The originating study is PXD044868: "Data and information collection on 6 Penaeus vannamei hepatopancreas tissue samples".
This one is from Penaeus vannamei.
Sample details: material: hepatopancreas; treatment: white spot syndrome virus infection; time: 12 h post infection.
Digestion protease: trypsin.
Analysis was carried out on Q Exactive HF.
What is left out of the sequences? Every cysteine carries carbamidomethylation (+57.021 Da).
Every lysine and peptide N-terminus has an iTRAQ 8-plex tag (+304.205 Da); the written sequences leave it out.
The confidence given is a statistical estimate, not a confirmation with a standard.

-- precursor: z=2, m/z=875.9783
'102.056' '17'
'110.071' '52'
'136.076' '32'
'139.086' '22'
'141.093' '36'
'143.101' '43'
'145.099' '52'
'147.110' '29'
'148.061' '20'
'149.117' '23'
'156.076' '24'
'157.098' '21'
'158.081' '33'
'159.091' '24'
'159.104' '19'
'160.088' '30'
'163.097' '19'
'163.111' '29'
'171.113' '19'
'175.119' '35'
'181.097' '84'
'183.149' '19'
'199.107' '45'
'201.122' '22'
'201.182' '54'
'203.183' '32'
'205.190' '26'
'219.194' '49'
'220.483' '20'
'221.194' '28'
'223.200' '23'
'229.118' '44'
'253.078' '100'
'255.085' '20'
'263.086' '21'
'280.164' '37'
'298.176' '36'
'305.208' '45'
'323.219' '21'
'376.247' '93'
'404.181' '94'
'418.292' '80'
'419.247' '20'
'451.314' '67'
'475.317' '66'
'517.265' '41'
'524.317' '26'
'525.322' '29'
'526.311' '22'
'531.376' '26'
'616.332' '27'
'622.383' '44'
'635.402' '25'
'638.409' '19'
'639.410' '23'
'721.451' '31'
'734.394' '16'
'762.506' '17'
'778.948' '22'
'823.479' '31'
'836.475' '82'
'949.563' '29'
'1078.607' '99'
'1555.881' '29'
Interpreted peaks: 148.061 -> y1 +E | 263.086 -> y2 +D | 376.247 -> b1 +A | 475.317 -> b2 +V | 622.383 -> b3 +F | 721.451 -> b4 +V | 836.475 -> b5 +D | 949.563 -> b6 +L | 1078.607 -> b7 +E | 280.164 -> int PTV-H2O | 298.176 -> int PTV | 102.056 -> Imm-E
ID: AVFVDLEPTVIDE
Reliability: 99%
Calculated monoisotopic mass: 1749.9343 Da
Precursor error: +4.4 ppm
Bond coverage: 9 of 12
Peptide ends: one end was not made by the enzyme